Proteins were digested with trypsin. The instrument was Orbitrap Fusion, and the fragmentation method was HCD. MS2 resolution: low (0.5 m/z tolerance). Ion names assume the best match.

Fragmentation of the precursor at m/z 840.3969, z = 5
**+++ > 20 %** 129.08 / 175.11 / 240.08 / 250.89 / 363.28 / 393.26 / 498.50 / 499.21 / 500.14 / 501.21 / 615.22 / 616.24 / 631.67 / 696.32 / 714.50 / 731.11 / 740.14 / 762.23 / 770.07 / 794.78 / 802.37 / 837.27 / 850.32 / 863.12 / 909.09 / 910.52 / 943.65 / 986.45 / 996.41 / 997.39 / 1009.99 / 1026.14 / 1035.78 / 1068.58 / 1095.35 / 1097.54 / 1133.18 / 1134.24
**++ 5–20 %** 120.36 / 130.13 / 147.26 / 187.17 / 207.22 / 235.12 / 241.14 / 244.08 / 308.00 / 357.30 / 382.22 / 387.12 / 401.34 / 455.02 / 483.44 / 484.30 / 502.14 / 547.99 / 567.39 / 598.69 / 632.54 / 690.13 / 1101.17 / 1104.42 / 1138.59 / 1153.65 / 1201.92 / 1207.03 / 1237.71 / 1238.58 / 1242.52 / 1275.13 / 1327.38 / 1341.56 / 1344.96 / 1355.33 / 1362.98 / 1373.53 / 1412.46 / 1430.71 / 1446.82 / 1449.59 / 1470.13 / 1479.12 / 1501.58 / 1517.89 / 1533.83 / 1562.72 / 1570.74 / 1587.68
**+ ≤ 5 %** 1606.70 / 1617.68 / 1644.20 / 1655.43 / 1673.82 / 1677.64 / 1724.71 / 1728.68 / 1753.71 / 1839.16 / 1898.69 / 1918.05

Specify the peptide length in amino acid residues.
35 residues.

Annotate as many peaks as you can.
175.11  y1
363.28  y3
615.22  y5
308.00  y5++
762.23  y6
909.09  y7
455.02  y7++
1095.35  y9
1242.52  y10
1587.68  y13
1724.71  y14
863.12  y14++
1104.42  y18++
1412.46  y23++
387.12  b3
731.11  b6
802.37  b7
567.39  b10++
631.67  b11++
1237.71  b21++
1479.12  b25++
986.45  b25+++
1097.54  b28+++
240.08  b2-H2O
250.89  b4++ or y4++
498.50  b9++ or y8++
1068.58  y26+++ or b27+++
1133.18  y28+++ or b10
1470.13  b25-NH3++ or b25-H2O++
616.24  y5 M+1

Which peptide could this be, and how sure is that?
KEENTEAPPHELTEEEKQQILHSEEFVSFFDHSTR (almost certain, 99%)

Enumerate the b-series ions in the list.
b3, b6, b7, b10, b11, b21, b25 and b28.

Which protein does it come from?
Cytoplasmic dynein 1 intermediate chain 2 (dync1i2.L, A0A1L8EW87), residues 214 to 248; number of other genes with the same peptide: 3.

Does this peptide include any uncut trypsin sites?
Number missed: 2, directly after K1 and K17.